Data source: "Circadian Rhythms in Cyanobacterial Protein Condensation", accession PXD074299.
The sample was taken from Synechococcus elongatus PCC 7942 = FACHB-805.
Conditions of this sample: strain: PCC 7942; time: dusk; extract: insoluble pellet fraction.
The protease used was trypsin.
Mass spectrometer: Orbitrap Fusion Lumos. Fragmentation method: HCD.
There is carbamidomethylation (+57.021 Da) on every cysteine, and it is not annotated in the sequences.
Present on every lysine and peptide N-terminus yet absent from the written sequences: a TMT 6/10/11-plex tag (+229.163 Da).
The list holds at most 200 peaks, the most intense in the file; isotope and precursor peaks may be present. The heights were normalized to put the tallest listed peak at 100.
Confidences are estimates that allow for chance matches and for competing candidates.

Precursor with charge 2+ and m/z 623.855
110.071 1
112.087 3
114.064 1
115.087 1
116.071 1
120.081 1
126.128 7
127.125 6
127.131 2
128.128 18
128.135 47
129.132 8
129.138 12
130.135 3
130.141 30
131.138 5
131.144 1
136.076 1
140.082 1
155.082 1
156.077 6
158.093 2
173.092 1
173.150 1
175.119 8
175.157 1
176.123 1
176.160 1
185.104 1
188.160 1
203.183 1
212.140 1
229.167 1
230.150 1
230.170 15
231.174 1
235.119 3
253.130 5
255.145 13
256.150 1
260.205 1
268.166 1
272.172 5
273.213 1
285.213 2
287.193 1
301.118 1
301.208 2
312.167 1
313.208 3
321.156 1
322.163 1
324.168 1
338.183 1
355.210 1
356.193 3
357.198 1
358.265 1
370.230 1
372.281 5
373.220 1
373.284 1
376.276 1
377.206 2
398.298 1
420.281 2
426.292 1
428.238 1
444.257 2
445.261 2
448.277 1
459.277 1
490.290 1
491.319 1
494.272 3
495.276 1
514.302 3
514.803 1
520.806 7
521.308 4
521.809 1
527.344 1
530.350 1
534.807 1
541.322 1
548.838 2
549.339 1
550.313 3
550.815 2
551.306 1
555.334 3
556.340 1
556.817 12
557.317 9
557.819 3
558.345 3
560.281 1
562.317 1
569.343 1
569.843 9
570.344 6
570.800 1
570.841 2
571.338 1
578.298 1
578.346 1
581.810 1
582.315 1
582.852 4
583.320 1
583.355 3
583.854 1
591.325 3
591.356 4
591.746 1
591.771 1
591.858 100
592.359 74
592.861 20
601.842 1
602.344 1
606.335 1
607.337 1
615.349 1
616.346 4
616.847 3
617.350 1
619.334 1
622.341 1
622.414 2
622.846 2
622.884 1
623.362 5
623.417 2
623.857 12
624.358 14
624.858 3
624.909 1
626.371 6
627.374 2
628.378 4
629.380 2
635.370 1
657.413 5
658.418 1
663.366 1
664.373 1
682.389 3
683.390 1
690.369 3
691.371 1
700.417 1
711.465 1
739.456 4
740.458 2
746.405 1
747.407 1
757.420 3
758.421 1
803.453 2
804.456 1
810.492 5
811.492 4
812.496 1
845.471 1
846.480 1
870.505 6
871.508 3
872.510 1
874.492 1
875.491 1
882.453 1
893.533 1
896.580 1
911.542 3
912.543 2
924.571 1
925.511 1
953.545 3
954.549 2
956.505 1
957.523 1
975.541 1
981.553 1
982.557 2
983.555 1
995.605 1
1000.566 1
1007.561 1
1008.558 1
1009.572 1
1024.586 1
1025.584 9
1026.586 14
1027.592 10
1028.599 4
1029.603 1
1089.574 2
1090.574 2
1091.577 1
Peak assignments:
  175.12 y1
  272.17 y2
  373.22 y3
  444.26 y4
  628.38 y6
  757.42 y7
  870.51 y8
  377.21 b1
  490.29 b2
  619.33 b3
  690.37 b4
  803.45 b5
  874.49 b6
  975.54 b7
  158.09 y1-17
  255.15 y2-17
  355.21 y3-18
  356.19 y3-17
  426.29 b2-64
  555.33 b3-64
  626.37 b4-64
  739.46 b5-64
  810.49 b6-64
  911.54 b7-64
  957.52 b7-18
  591.86 prec-64^2+
  623.86 prec^2+
  112.09 immonium R-17
  230.17 tag ion
  126.13 reporter ion
  127.13 reporter ion
  127.13 reporter ion
  128.13 reporter ion
  128.14 reporter ion
  129.13 reporter ion
  129.14 reporter ion
  130.14 reporter ion
  130.14 reporter ion
  131.14 reporter ion
  131.14 reporter ion
  176.12 y1 13C
  231.17 tag ion 13C
  256.15 y2-17 13C
  357.20 y3-17 13C
  556.34 b3-64 13C
  592.36 prec-64^2+ 13C
  592.86 prec-64^2+ 13C2
  624.36 prec^2+ 13C
  624.86 prec^2+ 13C2
  627.37 b4-64 13C
  629.38 y6 13C
  691.37 b4 13C
  740.46 b5-64 13C
  758.42 y7 13C
  804.46 b5 13C
  811.49 b6-64 13C
  812.50 b6-64 13C2
  871.51 y8 13C
  872.51 y8 13C2
  875.49 b6 13C
  912.54 b7-64 13C
Likeliest peptide: M[Oxidation]LEAIATPR
Estimated confidence: 0.99
Formula: C51[13C]4H96N13[15N]O16S | Calculated mass: 1245.6954 Da | Intensity explained: 65% | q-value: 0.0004 | Precursor neutral mass: 1245.695 Da | Stretches of unproven order: none